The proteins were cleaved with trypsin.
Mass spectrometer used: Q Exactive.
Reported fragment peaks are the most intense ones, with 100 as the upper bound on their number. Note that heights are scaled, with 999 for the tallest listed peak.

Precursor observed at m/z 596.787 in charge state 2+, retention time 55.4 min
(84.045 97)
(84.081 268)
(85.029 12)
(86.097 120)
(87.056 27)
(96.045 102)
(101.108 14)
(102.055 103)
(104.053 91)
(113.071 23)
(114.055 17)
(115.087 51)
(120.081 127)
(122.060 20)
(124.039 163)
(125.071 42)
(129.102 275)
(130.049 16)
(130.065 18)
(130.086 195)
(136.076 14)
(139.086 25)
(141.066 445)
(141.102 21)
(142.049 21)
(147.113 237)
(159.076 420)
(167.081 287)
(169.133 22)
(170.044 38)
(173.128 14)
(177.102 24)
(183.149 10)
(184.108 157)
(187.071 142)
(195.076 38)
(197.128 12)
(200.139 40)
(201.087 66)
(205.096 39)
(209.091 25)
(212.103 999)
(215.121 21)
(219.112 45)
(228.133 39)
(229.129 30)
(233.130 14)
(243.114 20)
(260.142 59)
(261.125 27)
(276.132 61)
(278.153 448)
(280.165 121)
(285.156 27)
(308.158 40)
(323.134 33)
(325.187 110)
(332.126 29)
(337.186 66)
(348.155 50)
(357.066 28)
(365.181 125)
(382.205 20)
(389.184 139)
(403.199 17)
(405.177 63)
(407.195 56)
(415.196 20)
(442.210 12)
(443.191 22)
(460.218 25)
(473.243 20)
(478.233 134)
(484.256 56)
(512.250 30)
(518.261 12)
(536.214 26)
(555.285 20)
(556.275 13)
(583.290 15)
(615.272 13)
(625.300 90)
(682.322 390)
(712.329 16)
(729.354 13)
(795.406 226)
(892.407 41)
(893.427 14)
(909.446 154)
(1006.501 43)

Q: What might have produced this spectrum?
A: GEPNLGFAEMK [99%]

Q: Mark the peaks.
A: 84.045 = imm. E-H2O, 84.081 = imm. K-NH3, 86.097 = imm. L/I, 87.056 = imm. N, 101.108 = imm. K, 102.055 = imm. E, 104.053 = imm. M, 120.081 = imm. F, 129.102 = y1-H2O+, 130.086 = y1-NH3+, 147.113 = y1+, 159.076 = a2+, 187.071 = b2+, 260.142 = y2-H2O+, 261.125 = y2-NH3+, 276.132 = internal GFA, 278.153 = y2+, 285.156 = internal NLG, 325.187 = internal PNL, 332.126 = internal AEM, 348.155 = internal FAE, 382.205 = internal PNLG, 389.184 = y3-H2O+, 405.177 = internal GFAE, 407.195 = y3+, 460.218 = y4-H2O+, 478.233 = y4+, 625.300 = y5+, 682.322 = y6+, 795.406 = y7+, 909.446 = y8+, 1006.501 = y9+